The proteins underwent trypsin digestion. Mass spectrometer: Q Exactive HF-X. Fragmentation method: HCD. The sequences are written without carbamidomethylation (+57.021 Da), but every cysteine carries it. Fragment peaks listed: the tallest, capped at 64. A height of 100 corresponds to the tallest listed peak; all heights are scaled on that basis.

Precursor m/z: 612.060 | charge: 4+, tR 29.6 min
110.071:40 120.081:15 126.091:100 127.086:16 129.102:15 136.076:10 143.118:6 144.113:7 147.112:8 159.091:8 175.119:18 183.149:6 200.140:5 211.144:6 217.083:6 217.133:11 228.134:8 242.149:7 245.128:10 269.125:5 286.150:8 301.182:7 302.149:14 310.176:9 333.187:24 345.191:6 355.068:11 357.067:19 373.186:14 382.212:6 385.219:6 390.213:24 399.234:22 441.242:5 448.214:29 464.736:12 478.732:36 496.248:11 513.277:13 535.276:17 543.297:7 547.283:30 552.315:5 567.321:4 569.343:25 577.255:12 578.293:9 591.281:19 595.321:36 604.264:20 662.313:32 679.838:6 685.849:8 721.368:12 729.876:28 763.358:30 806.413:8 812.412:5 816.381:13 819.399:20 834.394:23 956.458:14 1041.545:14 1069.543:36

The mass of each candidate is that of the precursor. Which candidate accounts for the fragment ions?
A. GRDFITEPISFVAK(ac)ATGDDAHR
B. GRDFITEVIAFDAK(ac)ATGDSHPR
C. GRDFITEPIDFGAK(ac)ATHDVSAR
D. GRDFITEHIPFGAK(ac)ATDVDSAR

Select D (GRDFITEHIPFGAK(ac)ATDVDSAR). Per candidate, the matched b and y ions number 2 for A, 2 for B, 5 for C and 15 for D.

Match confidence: firm
Annotation:
126.091  K(ac)-NH3 immonium
110.071  H immonium
1069.543  b9
478.732  b8++
662.313  y6
547.283  y5
763.358  y7
448.214  y4
333.187  y3
834.394  y8
819.399  b7
175.119  y1
535.276  b9++
120.081  F immonium
956.458  b8
302.149  PFG internal
1041.545  a9
373.186  PFGA internal
816.381  y8-H2O
721.368  b13++
217.133  PF-CO internal
245.128  PF internal
286.150  b5-H2O++
806.413  b14++
685.849  b12++
242.149  AK(ac) internal
183.149  IP-CO internal
211.144  IP internal
679.838  y13-H2O++
143.118  K(ac) immonium
217.083  TD internal